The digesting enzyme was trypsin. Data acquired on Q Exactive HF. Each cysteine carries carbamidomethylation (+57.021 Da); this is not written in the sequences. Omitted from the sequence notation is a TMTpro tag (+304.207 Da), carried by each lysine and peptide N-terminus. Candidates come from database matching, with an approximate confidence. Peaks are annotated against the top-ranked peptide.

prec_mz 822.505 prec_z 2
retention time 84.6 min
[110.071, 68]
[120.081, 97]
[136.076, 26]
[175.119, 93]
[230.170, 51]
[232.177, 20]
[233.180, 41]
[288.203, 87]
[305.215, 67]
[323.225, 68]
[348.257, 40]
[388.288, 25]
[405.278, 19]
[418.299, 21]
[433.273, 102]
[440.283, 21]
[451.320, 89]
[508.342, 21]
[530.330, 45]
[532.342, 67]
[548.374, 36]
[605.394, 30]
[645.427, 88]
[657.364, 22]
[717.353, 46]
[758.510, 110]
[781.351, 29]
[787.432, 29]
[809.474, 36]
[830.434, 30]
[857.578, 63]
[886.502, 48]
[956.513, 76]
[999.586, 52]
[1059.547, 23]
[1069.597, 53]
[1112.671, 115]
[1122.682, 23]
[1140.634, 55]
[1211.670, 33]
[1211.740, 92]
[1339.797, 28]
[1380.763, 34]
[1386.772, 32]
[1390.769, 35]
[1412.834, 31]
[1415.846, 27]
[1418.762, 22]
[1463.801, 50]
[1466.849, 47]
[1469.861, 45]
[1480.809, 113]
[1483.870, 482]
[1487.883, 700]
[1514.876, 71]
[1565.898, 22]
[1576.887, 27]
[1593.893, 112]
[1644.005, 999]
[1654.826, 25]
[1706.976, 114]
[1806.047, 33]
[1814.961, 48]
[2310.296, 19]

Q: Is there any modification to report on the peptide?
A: No reportable modification.

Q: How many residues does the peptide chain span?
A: 11 residues long.

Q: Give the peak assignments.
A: 175.12 y1 +R | 288.20 y2 +I | 530.33 y4 +LE | 787.43 y6 +QE | 886.50 y7 +V | 999.59 y8 +I | 1112.67 y9 +L | 1211.74 y10 +V | 433.27 b1 +Q | 532.34 b2 +V | 645.43 b3 +L | 758.51 b4 +I | 857.58 b5 +V | 405.28 a1 | 1644.01 parent | 305.22 tag ion

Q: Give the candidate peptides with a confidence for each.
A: QVLIVQELEIR (0.99)

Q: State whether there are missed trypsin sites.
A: No.